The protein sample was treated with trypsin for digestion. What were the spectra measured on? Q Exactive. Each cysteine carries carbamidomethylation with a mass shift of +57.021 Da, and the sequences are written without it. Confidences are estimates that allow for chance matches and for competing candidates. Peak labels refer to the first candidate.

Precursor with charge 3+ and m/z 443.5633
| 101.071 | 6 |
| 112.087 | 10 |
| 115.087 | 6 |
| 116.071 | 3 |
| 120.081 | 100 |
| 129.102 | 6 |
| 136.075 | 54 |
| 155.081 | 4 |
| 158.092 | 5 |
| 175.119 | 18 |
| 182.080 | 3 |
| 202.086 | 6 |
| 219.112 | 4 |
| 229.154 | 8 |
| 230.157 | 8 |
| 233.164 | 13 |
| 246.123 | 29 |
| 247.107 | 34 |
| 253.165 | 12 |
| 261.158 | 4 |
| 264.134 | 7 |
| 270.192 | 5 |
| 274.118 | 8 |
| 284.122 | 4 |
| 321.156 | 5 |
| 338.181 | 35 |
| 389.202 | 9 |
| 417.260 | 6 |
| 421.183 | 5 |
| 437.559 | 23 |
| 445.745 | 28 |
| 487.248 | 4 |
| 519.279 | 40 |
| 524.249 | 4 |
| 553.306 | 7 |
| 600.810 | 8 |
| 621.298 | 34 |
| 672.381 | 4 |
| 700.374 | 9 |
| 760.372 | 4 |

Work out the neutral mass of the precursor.
Neutral mass: 1327.668 Da; formula: (m/z − 1.00728) × 3.

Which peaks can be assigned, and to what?
y1 = 175.119, y2 = 338.181, y4 = 524.249, y5 = 621.298, y6^2+ = 389.202, y7^2+ = 445.745, y8^2+ = 519.279, y9^2+ = 600.810, y1-NH3 = 158.092, y2-NH3 = 321.156, y6-NH3 = 760.372, b2-H2O = 274.118, b3-H2O = 421.183, b8-H2O^2+ = 487.248, a1 = 101.071, a2 = 264.134, p-H2O^3+ = 437.559, int. PG = 155.081, int. FL-CO = 233.164, int. FL = 261.158, int. LR = 270.192, int. PGE = 284.122, int. FLR = 417.260, imm(R-NH3) = 112.087, imm(F) = 120.081, imm(Y) = 136.075

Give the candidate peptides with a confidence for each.
QYFLRPGEYR, 99%

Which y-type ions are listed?
y1, y2, y4, y5, y6, y7, y8 and y9.